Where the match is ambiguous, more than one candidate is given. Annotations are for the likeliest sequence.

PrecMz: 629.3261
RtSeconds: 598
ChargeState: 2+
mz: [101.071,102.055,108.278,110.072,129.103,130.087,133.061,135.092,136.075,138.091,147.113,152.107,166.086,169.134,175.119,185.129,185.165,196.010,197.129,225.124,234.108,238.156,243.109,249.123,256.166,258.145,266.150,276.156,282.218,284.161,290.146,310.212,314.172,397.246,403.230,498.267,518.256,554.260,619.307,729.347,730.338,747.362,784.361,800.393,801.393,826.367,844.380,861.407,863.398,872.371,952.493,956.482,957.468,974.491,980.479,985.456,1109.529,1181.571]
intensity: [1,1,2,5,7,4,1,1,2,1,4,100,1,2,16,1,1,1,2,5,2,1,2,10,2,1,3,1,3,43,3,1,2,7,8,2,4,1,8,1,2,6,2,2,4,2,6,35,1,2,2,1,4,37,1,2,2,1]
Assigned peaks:
175.119  y1 +R
290.146  y2 +D
403.230  y3 +I
518.256  y4 +D
619.307  y5 +T
747.362  y6 +Q
861.407  y7 +N
974.491  y8 +I
284.161  b2 +SK[Crotonyl]
397.246  b3 +I
729.347  y6-H2O
730.338  y6-NH3
844.380  y7-NH3
956.482  y8-H2O
957.468  y8-NH3
266.150  b2-H2O
256.166  a2
243.109  int(NQ)
282.218  int(K[Crotonyl]I-CO)
310.212  int(K[Crotonyl]I)
101.071  Imm-Q
Likeliest peptide: SK[Crotonyl]INQTDIDR (0.99)
Chemical formula: C52H88N16O20
Monoisotopic mass: 1256.6361 Da
Matched intensity: 51%
Bonds covered: 8 of 9
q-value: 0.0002
Source protein: PTS system trehalose-specific EIIBC component (treB, P36672)
Taxon: Escherichia coli
Measured neutral mass: 1256.638 Da

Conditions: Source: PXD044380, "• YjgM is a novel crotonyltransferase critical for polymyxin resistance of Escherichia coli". The sample derives from Escherichia coli. Experimental condition: material: whole-cell protein; genotype: wild type; extract: crotonyl-lysine peptide enrichment. The proteins were cleaved with trypsin. Precursors were fragmented using HCD; instrument: Q Exactive.